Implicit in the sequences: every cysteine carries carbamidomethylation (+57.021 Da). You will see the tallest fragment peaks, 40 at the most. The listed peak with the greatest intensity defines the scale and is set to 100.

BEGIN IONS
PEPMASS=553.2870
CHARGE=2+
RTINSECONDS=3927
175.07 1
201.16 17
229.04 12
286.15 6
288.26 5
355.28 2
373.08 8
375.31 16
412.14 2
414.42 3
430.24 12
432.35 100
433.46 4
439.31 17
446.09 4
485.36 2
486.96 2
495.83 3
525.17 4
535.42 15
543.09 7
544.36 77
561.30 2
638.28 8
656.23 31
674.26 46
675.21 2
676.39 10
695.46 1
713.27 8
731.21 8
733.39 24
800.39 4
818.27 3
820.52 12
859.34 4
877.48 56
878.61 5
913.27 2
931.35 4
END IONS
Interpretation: DLGSGMLGSLR (99%)
Bond coverage: 10 of 10
What each peak is:
  175.07 y1
  288.26 y2
  375.31 y3
  432.35 y4
  676.39 y6
  733.39 y7
  820.52 y8
  877.48 y9
  439.31 y9(2+)
  495.83 y10(2+)
  229.04 b2
  286.15 b3
  373.08 b4
  430.24 b5
  561.30 b6
  674.26 b7
  731.21 b8
  818.27 b9
  931.35 b10
  859.34 y9-18
  355.28 b4-18
  412.14 b5-18
  543.09 b6-18
  656.23 b7-18
  713.27 b8-18
  800.39 b9-18
  201.16 a2
  544.36 precursor-18(2+)
  433.46 y4 M+1
  675.21 b7 M+1
  878.61 y9 M+1

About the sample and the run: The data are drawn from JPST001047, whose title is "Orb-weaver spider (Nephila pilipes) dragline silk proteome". Sampled organism(s): Nephila pilipes. The peptides come from proteins digested with trypsin. Acquisition instrument: LTQ Orbitrap. Fragment m/z values are accurate only to about 0.5.